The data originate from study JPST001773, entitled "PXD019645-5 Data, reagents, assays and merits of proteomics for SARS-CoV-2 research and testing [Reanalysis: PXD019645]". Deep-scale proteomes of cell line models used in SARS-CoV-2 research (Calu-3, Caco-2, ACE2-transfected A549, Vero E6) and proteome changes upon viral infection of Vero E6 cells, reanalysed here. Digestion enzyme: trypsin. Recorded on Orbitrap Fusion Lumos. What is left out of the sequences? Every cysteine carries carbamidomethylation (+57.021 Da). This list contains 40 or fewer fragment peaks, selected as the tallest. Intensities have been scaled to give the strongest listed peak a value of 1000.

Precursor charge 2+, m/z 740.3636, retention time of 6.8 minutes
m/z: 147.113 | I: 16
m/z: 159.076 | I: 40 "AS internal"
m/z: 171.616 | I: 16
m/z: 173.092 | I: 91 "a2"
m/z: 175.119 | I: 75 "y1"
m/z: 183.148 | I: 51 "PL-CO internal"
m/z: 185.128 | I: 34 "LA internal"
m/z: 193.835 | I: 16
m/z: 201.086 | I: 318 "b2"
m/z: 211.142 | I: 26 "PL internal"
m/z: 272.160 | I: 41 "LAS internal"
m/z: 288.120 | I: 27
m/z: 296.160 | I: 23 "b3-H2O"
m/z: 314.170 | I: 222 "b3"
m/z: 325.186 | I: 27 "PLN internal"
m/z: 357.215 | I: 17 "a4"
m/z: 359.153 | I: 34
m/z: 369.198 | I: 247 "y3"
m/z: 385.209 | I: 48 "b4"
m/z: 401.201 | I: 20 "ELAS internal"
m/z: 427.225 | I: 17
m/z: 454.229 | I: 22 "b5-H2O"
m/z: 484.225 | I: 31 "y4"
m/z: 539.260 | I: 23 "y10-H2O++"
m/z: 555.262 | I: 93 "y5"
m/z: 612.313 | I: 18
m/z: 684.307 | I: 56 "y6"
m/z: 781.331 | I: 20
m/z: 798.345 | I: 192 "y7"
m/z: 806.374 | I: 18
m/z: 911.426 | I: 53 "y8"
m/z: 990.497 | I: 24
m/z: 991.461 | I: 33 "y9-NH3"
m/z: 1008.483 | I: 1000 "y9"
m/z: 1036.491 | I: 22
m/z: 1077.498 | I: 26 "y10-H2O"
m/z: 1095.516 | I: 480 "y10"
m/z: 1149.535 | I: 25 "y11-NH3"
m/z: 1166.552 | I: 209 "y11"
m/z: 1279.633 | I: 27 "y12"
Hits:
1. AELASPLNEADGHR | 0.99
Chemical formula: C61H98N20O23; Calculated monoisotopic mass: 1478.7114 Da; Mass error: +0.9 ppm; Explained intensity: 94%; Bond coverage: 11 of 13